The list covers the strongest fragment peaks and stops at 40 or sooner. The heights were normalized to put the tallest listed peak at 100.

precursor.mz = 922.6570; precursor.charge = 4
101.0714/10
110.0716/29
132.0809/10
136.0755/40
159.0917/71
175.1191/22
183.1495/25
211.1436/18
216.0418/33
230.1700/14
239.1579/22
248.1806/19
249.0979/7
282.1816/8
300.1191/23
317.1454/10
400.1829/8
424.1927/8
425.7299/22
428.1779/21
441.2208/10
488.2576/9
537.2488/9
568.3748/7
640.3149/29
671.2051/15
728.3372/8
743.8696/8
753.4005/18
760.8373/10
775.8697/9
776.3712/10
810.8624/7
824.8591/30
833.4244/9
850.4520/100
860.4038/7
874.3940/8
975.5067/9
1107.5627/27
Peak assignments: 101.0714: immonium Q, 110.0716: immonium H, 136.0755: immonium Y, 159.0917: immonium W, 175.1191: y1, 183.1495: int. PL-28, 211.1436: int. PL, 216.0418: immonium Y(ph), 230.1700: tag ion, 282.1816: int. APL, 300.1191: int. PSD, 424.1927: y3-17, 425.7299: y7(2+), 428.1779: int. PSDQ, 441.2208: y3, 488.2576: b6-98(2+), 537.2488: b6(2+), 568.3748: b3-98, 640.3149: y5, 753.4005: y6, 775.8697: b11-98(2+), 776.3712: b11-98(2+) isotope, 824.8591: b11(2+), 833.4244: y7-17, 850.4520: y7, 874.3940: b12(2+), 975.5067: b6-98, 1107.5627: y9
Top candidate: (+229.16)-LRS(+79.97)YEDM(+15.99)IGEEVPSDQYY(+79.97)WAPLAQHER
Confidence in the match: low
Competing matches: (+229.16)-LRS(+79.97)YEDM(+15.99)IGEEVPSDQY(+79.97)YWAPLAQHER (very low); (+229.16)-LRS(+79.97)YEDM(+15.99)IGEEVPS(+79.97)DQYYWAPLAQHER (very low)
Protein match: Catenin delta-1 (CTNND1, O60716); Residues: 318-344; Observed mass: 3686.599 Da

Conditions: Species of origin: Homo sapiens. Protein cleavage by trypsin. Measured on Q Exactive (HCD).